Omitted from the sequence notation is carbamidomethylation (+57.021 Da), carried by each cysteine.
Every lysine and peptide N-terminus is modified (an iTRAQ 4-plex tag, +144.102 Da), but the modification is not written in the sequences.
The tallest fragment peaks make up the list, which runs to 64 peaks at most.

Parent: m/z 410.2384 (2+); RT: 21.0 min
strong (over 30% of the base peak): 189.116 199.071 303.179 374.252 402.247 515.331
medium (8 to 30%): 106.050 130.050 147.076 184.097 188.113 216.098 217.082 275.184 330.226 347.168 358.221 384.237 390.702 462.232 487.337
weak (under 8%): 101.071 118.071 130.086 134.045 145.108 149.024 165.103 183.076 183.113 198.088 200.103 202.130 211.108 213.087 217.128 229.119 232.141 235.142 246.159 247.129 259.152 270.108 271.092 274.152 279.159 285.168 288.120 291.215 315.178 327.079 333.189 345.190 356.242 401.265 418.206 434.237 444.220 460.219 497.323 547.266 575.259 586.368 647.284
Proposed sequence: GTVLAQS
Match confidence: confident, 98%
Also possible: none
Modified residues: only the fixed ones; Molecular formula: C32[13C]3H62N9[15N]O12; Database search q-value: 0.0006; Measured neutral mass: 818.462 Da
Peak identities: imm. Q at 101.071 | y1 at 106.050 | intact tag at 145.108 | int(AQ) at 200.103 | b1 at 202.130 | y2-H2O at 216.098 | y2-NH3 at 217.082 | a2 at 275.184 | b2-H2O at 285.168 | y3-NH3 at 288.120 | b2 at 303.179 | a3 at 374.252 | b3-H2O at 384.237 | b3 at 402.247 | a4 at 487.337 | b4-H2O at 497.323 | b4 at 515.331 | b5 at 586.368

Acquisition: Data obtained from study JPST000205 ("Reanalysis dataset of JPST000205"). The sample was sourced from Homo sapiens. Experimental condition: strain: HCT116; material: cells; health: colorectal cancer; itraq mix: metastatic clone (116, 117) vs non-metastatic parent clone (114, 115). Peptides were produced with trypsin as the protease. Acquired on LTQ Orbitrap Velos.